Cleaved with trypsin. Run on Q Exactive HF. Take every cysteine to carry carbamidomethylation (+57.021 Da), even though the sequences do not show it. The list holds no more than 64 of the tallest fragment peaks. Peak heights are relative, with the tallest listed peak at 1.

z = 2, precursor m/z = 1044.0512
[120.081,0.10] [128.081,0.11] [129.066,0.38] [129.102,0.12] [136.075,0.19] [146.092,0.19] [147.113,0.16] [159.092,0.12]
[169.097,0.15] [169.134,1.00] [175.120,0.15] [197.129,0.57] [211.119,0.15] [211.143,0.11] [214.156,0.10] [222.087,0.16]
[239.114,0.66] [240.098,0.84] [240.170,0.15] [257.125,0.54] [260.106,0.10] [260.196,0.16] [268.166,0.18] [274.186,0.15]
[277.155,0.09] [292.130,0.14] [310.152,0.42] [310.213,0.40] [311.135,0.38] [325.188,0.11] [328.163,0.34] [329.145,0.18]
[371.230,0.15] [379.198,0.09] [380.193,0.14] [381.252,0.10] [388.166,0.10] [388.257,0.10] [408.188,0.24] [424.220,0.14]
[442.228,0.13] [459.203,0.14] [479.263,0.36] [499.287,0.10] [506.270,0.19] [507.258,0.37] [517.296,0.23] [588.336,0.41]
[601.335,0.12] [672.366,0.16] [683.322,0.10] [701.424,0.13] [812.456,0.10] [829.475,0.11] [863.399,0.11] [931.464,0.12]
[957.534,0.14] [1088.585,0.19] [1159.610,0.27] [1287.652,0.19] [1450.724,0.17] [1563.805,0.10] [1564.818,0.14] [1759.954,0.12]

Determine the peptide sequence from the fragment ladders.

The precursor sits at m/z 1044.0512 with charge 2+, so the neutral mass is 2086.088 Da.

y series, C-terminal residue first, counted from water plus a proton (19.018):
y1 147.113: +128.095 = K
y2 260.196: +113.083 = L/I
y3 388.257: +128.061 = Q
y4 517.296: +129.039 = E
y5 588.336: +71.040 = A
y6 701.424: +113.088 = L/I
y7 829.475: +128.051 = Q
y8 957.534: +128.059 = Q
y9 1088.585: +131.051 = M
y10 1159.610: +71.025 = A
y11 1287.652: +128.042 = Q
y12 1450.724: +163.072 = Y
y13 1563.805: +113.081 = L/I
Step from the final y ion to the whole peptide (MH+): 523.29 = a gap, not read here

We read the b series from the N-terminus, starting from a proton (1.007):
b2 257.125: +256.118 = perhaps Q + Q
b3 328.163: +71.038 = A

Between the cleavages of b 328.163 and y 1563.805, by the precursor mass: 196.13 = a gap (could be P + V, in either order)

What the steps support is [gap 256.118]A[gap 196.13]LYQAMQQLAEQLK; they leave the rest open. Each L may be isoleucine.

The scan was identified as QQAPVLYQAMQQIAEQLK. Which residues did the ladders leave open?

256.118 = QQ (calculated 256.117)
196.13 = PV (calculated 196.121)
Peptide mass: 2086.088 Da (calculated).

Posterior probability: 0.99
Marked peaks: y1 +K 147.11, y2 +L 260.20, y3 +Q 388.26, y4 +E 517.30, y5 +A 588.34, y6 +I 701.42, y7 +Q 829.48, y8 +Q 957.53, y9 +M 1088.59, y10 +A 1159.61, y11 +Q 1287.65, y12 +Y 1450.72, y13 +L 1563.81, y15 +PV 1759.95, b2 +QQ 257.13, b3 +A 328.16, y1-H2O 129.10, y3-NH3 371.23, y4-H2O 499.29, y7-NH3 812.46, b2-H2O 239.11, b2-NH3 240.10, b3-H2O 310.15, b3-NH3 311.14, b4-NH3 408.19, b5-H2O 506.27, b5-NH3 507.26, internal AP 169.10, internal PV-CO 169.13, internal PV 197.13, internal MQ 260.11, internal APV 268.17, internal LY 277.16, internal YQ 292.13, internal PVL 310.21, internal AEQ 329.15, internal APVL 381.25, internal MQQ 388.17, internal QIAE 442.23, internal QAMQ 459.20, internal PVLYQ 601.34, internal PVLYQA 672.37, imm. Y 136.08, y13 iso1 1564.82